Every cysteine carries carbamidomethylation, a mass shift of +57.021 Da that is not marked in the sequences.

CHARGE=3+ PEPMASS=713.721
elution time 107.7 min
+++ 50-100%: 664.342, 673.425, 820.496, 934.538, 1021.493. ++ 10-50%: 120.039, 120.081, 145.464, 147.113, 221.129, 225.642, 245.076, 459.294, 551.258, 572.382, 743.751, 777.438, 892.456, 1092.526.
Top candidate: VHGEQILDEALNFTIAQLK
Certainty: near certain
Alternatives: nothing close
Modifications: none
Protein match: Terpene synthase 17 (TPS17, G5CV52)
Order taken from the database: V1-Q5, L7-D8, A16-L18
Ions assigned: 120.081 = imm. F | 147.113 = y1 | 245.076 = int(DE) | 459.294 = y4 | 551.258 = b5 | 572.382 = y5 | 664.342 = b6 | 673.425 = y6 | 820.496 = y7 | 892.456 = b8 | 934.538 = y8 | 1021.493 = b9 | 1092.526 = b10

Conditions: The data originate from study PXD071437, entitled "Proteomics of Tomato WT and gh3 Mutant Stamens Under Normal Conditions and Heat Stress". Sample organism: Solanum lycopersicum. Conditions of this sample: strain: Micro-Tom; material: stamens from 10 mm floral buds. Proteins were cut into peptides with trypsin. Instrument of acquisition: Q Exactive.